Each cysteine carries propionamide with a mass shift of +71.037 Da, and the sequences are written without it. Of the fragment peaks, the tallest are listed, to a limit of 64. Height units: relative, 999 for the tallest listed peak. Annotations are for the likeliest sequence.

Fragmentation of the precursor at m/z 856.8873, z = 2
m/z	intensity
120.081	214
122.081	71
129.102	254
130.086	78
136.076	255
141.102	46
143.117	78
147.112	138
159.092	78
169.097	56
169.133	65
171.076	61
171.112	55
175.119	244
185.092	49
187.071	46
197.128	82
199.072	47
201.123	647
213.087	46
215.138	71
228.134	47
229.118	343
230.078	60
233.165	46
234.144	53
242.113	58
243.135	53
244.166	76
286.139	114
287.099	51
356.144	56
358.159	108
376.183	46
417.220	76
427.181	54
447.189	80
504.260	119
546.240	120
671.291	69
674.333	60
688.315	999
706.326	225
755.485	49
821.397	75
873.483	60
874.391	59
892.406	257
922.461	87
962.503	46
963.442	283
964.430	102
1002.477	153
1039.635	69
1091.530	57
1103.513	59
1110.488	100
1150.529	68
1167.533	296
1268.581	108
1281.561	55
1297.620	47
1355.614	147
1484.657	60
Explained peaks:
* 175.12 = y1
* 417.22 = y4
* 706.33 = y6
* 892.41 = y7
* 963.44 = y8
* 1167.53 = y10
* 1268.58 = y11
* 1355.61 = y12
* 1484.66 = y13
* 229.12 = b2
* 358.16 = b3
* 546.24 = b5
* 688.32 = y6-H2O
* 874.39 = y7-H2O
* 427.18 = b4-H2O
* 201.12 = a2
* 215.14 = int. IE-CO
* 243.14 = int. IE
* 120.08 = imm. F
* 159.09 = imm. W
Top candidate: DIESTGFAWW[Oxidation]SGNAR (confidence 75%)
Observed mass: 1711.760 Da

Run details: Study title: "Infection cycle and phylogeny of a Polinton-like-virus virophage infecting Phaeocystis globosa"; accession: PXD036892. The sample: method: Q Exactive HF. The peptides result from digestion with trypsin. Fragmentation type: HCD.